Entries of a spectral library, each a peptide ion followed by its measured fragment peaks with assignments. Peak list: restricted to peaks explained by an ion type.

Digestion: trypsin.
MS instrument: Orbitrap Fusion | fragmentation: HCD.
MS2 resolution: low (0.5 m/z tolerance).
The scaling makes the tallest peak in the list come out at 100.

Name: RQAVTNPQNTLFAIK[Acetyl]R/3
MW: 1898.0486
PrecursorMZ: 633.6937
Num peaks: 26
129.1 9 a1
157.1 24 y1-H2O
173.1 6 y2++
175.1 37 y1
328.3 9 a3 or y2-NH3
338.9 7 y5++
345.2 4 y2
356.2 3 b3
384.3 9 b7++
445.8 5 y7++
455.2 6 b4
458.3 6 y3
503.0 10 y8++
529.3 11 y4
556.1 16 b10++
628.1 100 p-H2O+++
659.3 14 y5-NH3
670.3 45 b6
808.3 11 y14++
863.0 33 b15++
872.0 36 y15++
895.4 9 b8
987.6 5 y8-NH3
988.6 4 y8-NH3 isotope
1110.5 3 b10
1115.7 3 y9-NH3
Confidence: 90%